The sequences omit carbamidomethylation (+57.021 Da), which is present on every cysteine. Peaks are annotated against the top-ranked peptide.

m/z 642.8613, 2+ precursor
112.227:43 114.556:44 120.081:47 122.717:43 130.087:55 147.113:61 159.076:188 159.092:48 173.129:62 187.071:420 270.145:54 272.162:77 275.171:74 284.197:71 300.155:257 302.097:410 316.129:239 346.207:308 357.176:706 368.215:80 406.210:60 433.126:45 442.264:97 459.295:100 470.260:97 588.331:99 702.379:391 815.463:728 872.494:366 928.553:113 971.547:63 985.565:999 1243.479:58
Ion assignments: y9 (985.565); y7 (815.463); b4 (357.176); b2 (187.071); y6 (702.379); y3 (346.207); b3 (300.155); a2 (159.076); y8 (928.553); y4 (459.295); y5 (588.331); b5 (470.260); y4-NH3 (442.264); a3 (272.162); y2 (275.171); internal IGI (284.197); y1 (147.113); y1-NH3 (130.087)
Assignment: DAIGILNELAQK, 99%
Molecular formula: C56H97N15O19
Monoisotopic mass: 1283.7085 Da
Share of listed intensity explained: 74%
Protein's organism: Liquorilactobacillus hordei

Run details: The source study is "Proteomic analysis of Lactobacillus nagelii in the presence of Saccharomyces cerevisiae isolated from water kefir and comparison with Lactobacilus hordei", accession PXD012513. Proteolytic enzyme: trypsin. Acquired on Q Exactive HF with HCD.